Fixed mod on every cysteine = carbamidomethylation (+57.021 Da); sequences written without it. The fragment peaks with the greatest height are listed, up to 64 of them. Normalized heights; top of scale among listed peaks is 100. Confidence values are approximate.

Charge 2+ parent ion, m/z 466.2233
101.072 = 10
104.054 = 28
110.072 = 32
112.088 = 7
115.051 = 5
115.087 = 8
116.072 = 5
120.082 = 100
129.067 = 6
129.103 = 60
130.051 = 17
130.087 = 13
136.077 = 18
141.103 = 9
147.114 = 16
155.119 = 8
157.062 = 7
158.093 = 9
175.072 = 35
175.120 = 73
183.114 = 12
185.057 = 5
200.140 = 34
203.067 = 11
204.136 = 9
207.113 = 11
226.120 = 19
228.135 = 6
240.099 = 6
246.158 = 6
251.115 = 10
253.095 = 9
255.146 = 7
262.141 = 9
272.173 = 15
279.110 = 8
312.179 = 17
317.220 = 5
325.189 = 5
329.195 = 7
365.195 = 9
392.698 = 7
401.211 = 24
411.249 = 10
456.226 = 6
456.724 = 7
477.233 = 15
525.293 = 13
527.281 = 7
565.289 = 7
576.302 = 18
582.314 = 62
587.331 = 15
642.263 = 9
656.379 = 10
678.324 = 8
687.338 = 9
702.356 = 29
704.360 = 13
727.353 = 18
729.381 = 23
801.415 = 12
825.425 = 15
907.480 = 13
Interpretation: DSFGNVHR (very strong, 99%)
Calculated monoisotopic mass: 930.4308 Da | Share of listed intensity explained: 40% | Protein: Pom152p (POM152, A0A1D8PG44) | Protein positions: 409-416 | Species: Candida albicans | Measured neutral mass: 930.432 Da | Order not shown by the fragments: D1-S2
Interpreted peaks:
- 110.072: imm H
- 112.088: imm R-NH3
- 120.082: imm F
- 158.093: y1-NH3
- 175.072: a2
- 175.120: y1
- 185.057: b2-H2O
- 203.067: b2
- 312.179: y2
- 365.195: y6++
- 411.249: y3
- 525.293: y4
- 565.289: y5-NH3
- 582.314: y5
- 729.381: y6

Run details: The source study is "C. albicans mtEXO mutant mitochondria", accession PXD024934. Species sampled: Candida albicans. The sample: material: isolated mitochondria; extract: FASP trypsin digest. The peptides result from digestion with trypsin. Instrument used: LTQ Orbitrap Elite. Fragmentation used: HCD.